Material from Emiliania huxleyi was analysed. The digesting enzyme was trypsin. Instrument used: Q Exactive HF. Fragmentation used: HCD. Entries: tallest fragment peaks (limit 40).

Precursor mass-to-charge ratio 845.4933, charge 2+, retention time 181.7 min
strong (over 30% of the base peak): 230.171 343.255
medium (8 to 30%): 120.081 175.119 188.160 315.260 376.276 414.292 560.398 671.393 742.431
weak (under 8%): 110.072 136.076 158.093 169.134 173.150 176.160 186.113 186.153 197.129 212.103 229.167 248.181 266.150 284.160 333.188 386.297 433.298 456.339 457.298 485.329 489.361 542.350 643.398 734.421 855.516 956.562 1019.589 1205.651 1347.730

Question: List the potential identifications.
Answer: [+229.1629]-LAAGEALTPVSYLR
How sure: confident, 99%

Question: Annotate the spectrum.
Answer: y1 +R = 175.119, y6 = 734.421, y9 +ALT = 1019.589, y11 +GE = 1205.651, y13 +AA = 1347.730, b1 +[+229.1629]-L = 343.255, b2 +A = 414.292, b3 +A = 485.329, b4 +G = 542.350, b5 +E = 671.393, b6 +A = 742.431, b7 +L = 855.516, b8 +T = 956.562, y1-NH3 = 158.093, a1 = 315.260, a2 = 386.297, a5 = 643.398, internal PV-CO = 169.134, internal PV = 197.129, internal PVS-H2O = 266.150, internal PVS = 284.160, imm Y = 136.076, whole tag = 230.171

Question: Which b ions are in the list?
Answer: b1, b2, b3, b4, b5, b6, b7 and b8.

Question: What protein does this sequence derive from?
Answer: ABC transporter (EMIHUDRAFT_463753, R1E4G2), residues 521 to 534 (shared; other genes: 1).